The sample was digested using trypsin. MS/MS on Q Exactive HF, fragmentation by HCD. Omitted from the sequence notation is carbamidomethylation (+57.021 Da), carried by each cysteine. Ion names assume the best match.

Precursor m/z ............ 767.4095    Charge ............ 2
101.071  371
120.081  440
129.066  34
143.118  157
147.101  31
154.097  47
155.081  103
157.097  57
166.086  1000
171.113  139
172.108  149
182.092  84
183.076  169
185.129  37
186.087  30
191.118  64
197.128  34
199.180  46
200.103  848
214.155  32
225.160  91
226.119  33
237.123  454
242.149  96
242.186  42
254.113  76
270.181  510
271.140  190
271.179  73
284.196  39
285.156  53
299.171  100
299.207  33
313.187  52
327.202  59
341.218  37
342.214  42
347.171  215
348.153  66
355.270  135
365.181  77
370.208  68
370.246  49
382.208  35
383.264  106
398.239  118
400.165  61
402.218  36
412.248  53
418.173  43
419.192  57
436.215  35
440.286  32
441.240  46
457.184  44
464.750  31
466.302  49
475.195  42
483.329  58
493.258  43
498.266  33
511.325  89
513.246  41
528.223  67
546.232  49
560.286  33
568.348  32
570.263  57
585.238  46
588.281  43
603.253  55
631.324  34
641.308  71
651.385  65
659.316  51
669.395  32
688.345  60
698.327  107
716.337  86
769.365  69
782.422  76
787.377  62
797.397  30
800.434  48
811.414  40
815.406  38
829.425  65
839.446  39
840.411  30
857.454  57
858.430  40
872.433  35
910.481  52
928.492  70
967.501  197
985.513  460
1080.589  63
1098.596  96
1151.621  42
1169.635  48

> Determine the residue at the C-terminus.
Residue: phenylalanine (F).

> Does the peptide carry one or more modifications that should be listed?
No reportable modification.

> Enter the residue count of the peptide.
Peptide length = 17 residues.

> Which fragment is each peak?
{"101.07": "imm(Q)", "120.08": "imm(F)", "129.07": "internal-GA", "143.12": "internal-GI-CO", "157.10": "b2+", "166.09": "y1+", "171.11": "internal-GI", "172.11": "internal-AQ-CO", "185.13": "internal-IA", "186.09": "internal-GAG", "200.10": "internal-AQ", "237.12": "y2+", "242.15": "internal-IGA", "242.19": "a3+", "270.18": "b3+", "271.14": "internal-AQA", "284.20": "internal-GII", "299.17": "internal-IGAG", "313.19": "internal-IAQ", "341.22": "internal-GIIG", "347.17": "y3-H2O+", "348.15": "y3-NH3+", "355.27": "a4+", "365.18": "y3+", "370.21": "internal-GIAQ", "383.26": "b4+", "419.19": "y4-NH3+", "436.22": "y4+", "440.29": "b5+", "483.33": "a6+", "511.33": "b6+", "568.35": "b7+", "651.39": "b8-H2O+", "669.40": "b8+", "782.42": "b9-H2O+", "800.43": "b9+", "839.45": "b10-H2O+", "857.45": "b10+", "910.48": "b11-H2O+", "928.49": "b11+", "967.50": "b12-H2O+", "985.51": "b12+", "1080.59": "b13-H2O+", "1098.60": "b13+", "1151.62": "b14-H2O+", "1169.64": "b14+"}

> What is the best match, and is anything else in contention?
  VGIIGAGTMGAGIAQAF 0.99

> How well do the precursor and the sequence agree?
Calculation gives m/z 767.4083, hence an error of +1.5 ppm.

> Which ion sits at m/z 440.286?
The signal at m/z 440.286 corresponds to b5+, namely the first 5 residues (VGIIG), charge 1+.

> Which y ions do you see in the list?
y1, y2, y3 and y4.